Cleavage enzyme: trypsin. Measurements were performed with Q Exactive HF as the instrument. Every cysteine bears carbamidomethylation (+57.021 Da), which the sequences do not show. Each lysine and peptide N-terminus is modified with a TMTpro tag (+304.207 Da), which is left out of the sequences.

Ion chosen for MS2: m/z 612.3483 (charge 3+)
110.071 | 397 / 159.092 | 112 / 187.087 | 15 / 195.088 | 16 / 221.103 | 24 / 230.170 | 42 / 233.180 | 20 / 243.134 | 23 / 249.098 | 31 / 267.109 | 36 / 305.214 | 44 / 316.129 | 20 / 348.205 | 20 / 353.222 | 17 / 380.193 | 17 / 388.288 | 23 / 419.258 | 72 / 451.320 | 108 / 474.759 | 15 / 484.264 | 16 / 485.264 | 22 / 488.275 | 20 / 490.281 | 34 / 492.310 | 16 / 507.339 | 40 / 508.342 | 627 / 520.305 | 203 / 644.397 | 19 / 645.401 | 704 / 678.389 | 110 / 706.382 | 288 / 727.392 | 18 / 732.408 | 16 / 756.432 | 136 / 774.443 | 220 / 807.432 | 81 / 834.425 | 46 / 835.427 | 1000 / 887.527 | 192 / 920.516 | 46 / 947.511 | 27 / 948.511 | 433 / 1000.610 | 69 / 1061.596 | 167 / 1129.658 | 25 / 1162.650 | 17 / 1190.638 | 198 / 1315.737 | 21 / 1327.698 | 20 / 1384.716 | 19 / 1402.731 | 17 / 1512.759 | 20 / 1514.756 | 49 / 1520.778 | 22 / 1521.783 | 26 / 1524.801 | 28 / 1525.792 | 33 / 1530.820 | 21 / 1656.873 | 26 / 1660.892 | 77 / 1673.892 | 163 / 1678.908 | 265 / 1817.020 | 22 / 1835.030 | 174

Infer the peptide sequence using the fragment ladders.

A precursor at m/z 612.3483 with charge 3+ means a neutral mass of 1834.023 Da.

y series (read from the C-terminus; start 19.018, water plus a proton):
y1 451.320: +432.302 = K(+304.21)
y2 508.342: +57.022 = G
y3 645.401: +137.059 = H
y4 774.443: +129.042 = E
y5 887.527: +113.084 = L/I
y6 1000.610: +113.083 = L/I
y7 1129.658: +129.048 = E
y8 1315.737: +186.079 = W
Delta (MH+ - last y): 519.29 = a gap that could be N + T, or Q + S, after taking off the terminal +304.21

b ions read from the N-terminal end; the starting point is a proton (1.007):
b1 419.258: +418.251 = N with the terminal +304.21
b2 520.305: +101.047 = T
b3 706.382: +186.077 = W
b4 835.427: +129.045 = E
b5 948.511: +113.084 = L/I
b6 1061.596: +113.085 = L/I
b7 1190.638: +129.042 = E
b8 1327.698: +137.060 = H
b9 1384.716: +57.018 = G
Step from the last b ion to MH+ less water: 432.30 = K(+304.21)

The peptide comes out as NTWEILEHGK, calculated mass 1834.023 Da. Caveat: nothing in these steps tells L from I.

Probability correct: 99%
Peak labels:
m/z 451.320: y1
m/z 508.342: y2
m/z 645.401: y3
m/z 774.443: y4
m/z 887.527: y5
m/z 1000.610: y6
m/z 1129.658: y7
m/z 1315.737: y8
m/z 419.258: b1
m/z 520.305: b2
m/z 706.382: b3
m/z 835.427: b4
m/z 948.511: b5
m/z 1061.596: b6
m/z 1190.638: b7
m/z 1327.698: b8
m/z 1384.716: b9
m/z 756.432: y4-H2O
m/z 492.310: a2
m/z 678.389: a3
m/z 807.432: a4
m/z 920.516: a5
m/z 1162.650: a7
m/z 1835.030: precursor
m/z 195.088: int(HG)
m/z 243.134: int(EI)
m/z 249.098: int(EH-H2O)
m/z 267.109: int(EH)
m/z 316.129: int(WE)
m/z 380.193: int(LEH)
m/z 485.264: int(EILE)
m/z 110.071: H immonium
m/z 159.092: W immonium
m/z 305.214: cleaved tag